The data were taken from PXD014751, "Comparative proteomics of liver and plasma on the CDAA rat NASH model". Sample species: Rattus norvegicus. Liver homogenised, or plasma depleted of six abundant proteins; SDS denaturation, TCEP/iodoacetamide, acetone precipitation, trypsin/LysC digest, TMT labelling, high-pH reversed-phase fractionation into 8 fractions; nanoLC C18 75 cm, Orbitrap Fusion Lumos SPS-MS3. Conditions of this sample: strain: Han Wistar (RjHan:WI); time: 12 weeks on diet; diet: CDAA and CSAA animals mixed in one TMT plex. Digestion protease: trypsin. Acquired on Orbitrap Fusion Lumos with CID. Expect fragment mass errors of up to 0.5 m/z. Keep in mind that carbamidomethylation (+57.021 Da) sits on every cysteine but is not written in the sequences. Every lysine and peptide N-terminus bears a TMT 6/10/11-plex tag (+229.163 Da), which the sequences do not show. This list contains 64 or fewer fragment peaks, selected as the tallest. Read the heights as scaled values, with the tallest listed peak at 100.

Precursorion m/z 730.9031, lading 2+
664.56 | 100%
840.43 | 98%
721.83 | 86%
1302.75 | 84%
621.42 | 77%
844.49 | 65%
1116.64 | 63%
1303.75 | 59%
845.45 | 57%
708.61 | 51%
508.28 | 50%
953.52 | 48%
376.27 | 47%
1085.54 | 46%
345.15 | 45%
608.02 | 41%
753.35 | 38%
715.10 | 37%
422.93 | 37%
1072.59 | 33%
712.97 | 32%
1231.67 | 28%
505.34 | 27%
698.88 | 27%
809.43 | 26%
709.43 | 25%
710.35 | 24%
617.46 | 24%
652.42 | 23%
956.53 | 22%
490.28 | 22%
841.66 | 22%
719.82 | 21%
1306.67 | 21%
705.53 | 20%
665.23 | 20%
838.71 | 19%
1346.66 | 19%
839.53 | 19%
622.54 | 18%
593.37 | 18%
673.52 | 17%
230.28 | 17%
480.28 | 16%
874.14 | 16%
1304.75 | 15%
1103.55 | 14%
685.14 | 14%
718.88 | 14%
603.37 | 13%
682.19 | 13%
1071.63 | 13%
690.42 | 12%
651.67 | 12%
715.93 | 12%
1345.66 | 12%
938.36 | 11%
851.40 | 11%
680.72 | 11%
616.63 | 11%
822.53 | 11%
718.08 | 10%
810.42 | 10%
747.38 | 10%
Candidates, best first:
1) DYISTFEK (99%)
Modified residues: only the fixed ones | Molecular formula: C62[13C]8H107N11[15N]2O20 | Calculated monoisotopic mass: 1459.7964 Da | Bond coverage: 7 of 7 | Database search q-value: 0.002 | Organism: Rattus norvegicus | Measured neutral mass: 1459.792 Da
Peak annotations:
b1 345.15
y1 376.27
a2 480.28
b2-H2O 490.28
y2 505.34
b2 508.28
a3 593.37
b3-H2O 603.37
b3 621.42
b3 13C 622.54
y3 652.42
b4-H2O 690.42
p-H2O²⁺ 721.83
y4 753.35
b5 809.43
b5 13C 810.42
y5 840.43
y6 953.52
b6 956.53
b7 1085.54
y7 1116.64